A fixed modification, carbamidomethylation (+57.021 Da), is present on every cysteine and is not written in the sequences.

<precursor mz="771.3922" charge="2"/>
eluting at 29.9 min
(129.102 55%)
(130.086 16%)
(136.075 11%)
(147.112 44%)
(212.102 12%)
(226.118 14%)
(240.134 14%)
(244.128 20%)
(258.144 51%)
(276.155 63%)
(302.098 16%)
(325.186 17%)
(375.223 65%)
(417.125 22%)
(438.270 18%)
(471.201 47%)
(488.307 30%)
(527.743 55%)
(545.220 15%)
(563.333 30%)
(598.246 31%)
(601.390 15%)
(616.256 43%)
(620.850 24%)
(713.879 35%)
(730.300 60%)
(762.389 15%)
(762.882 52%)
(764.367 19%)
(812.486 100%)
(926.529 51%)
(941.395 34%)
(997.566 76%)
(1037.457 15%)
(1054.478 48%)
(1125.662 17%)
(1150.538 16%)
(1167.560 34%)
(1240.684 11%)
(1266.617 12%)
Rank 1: N(deam)GEDKANPNLIVEK
Confidence: confident
PTMs: deamidation on N1
Formula: C65H108N18O25
Theoretical neutral mass: 1540.7733 Da
Precursor mass error: -2.2 ppm
Share of listed intensity explained: 95%
Cleavages seen: 11 of 13
Source protein: ATP synthase subunit a (atpB, A0A2D3L3Z4)
Position in protein: 103-116
Taxon: Prevotella intermedia
Observed mass: 1540.770 Da
Order not shown by the fragments: G2-E3, P8-N9
Matched peaks:
m/z 129.102: y1-H2O
m/z 130.086: y1-NH3
m/z 147.112: y1
m/z 212.102: internal NP
m/z 244.128: internal DK
m/z 258.144: y2-H2O
m/z 276.155: y2
m/z 302.098: b3
m/z 325.186: internal PNL
m/z 375.223: y3
m/z 417.125: b4
m/z 438.270: internal PNLI
m/z 471.201: b9++
m/z 488.307: y4
m/z 527.743: b10++
m/z 545.220: b5
m/z 563.333: y10++
m/z 598.246: b6-H2O
m/z 601.390: y5
m/z 616.256: b6
m/z 620.850: y11++
m/z 713.879: y13++
m/z 730.300: b7
m/z 762.389: prec-H2O++
m/z 762.882: prec-NH3++
m/z 812.486: y7
m/z 926.529: y8
m/z 941.395: b9
m/z 997.566: y9
m/z 1037.457: b10-NH3
m/z 1054.478: b10
m/z 1125.662: y10
m/z 1150.538: b11-NH3
m/z 1167.560: b11
m/z 1240.684: y11

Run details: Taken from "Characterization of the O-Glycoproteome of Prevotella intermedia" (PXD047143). The sample originates from Prevotella intermedia ATCC 25611 = DSM 20706. Conditions of this sample: strain: ATCC 25611. Cleavage enzyme: trypsin. The spectra were recorded on Orbitrap Fusion Lumos.